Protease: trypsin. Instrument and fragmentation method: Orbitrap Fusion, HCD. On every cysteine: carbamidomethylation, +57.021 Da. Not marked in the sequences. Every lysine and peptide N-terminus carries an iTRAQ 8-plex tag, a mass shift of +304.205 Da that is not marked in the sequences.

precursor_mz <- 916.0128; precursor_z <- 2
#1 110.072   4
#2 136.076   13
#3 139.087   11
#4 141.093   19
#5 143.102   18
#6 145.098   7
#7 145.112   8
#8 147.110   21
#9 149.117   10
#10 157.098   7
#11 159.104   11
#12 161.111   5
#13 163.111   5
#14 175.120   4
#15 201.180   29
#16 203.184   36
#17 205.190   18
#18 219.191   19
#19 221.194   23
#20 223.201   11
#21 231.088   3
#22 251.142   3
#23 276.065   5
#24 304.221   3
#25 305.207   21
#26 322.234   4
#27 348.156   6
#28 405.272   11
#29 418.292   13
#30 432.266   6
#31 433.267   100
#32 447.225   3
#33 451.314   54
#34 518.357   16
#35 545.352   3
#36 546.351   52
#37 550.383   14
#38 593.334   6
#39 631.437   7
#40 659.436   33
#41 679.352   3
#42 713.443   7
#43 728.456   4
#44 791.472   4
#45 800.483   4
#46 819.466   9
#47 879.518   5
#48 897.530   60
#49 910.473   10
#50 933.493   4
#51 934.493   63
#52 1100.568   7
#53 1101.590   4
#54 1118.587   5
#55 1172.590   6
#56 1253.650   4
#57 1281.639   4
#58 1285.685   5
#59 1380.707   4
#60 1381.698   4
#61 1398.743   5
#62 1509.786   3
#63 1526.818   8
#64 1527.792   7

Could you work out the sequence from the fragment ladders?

The precursor m/z of 916.0128 at charge 2+ translates to a neutral mass of 1830.011 Da.

Starting from water plus a proton (19.018), the y series reads from the C-terminus:
y1 451.314: +432.296 = K(+304.21)
y2 550.383: +99.069 = V
y3 713.443: +163.060 = Y
y4 800.483: +87.040 = S
y5 897.530: +97.047 = P
y7 1172.590: +275.060 = possibly C(+57.02) + D
y8 1285.685: +113.095 = L/I
Remainder from the last y ion to MH+: 545.33 = possibly L/I + Q, after taking off the terminal +304.21

b fragments, read from the N-terminus, starting with one proton (1.007):
b1 433.267: +432.260 = Q with the terminal +304.21
b2 546.351: +113.084 = L/I
b3 659.436: +113.085 = L/I
b4 819.466: +160.030 = C(+57.02)
b5 934.493: +115.027 = D
b7 1118.587: +184.094 = possibly P + S
b8 1281.639: +163.052 = Y
b9 1380.707: +99.068 = V
Step from the last b ion to MH+ less water: 432.30 = K(+304.21)

Matched to QLICDPSYVK, 1830.017 Da calc. Telling L from I takes more than these masses.

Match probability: 0.99
Interpreted peaks: y1 (451.314); y2 (550.383); y3 (713.443); y4 (800.483); y5 (897.530); y7 (1172.590); y8 (1285.685); y9 (1398.743); b1 (433.267); b2 (546.351); b3 (659.436); b4 (819.466); b5 (934.493); b7 (1118.587); b8 (1281.639); b9 (1380.707); y5-H2O (879.518); b7-H2O (1100.568); a1 (405.272); a2 (518.357); a3 (631.437); a4 (791.472); a8 (1253.650); int CD (276.065); int PSY (348.156); int PSYV (447.225); immonium Y (136.076)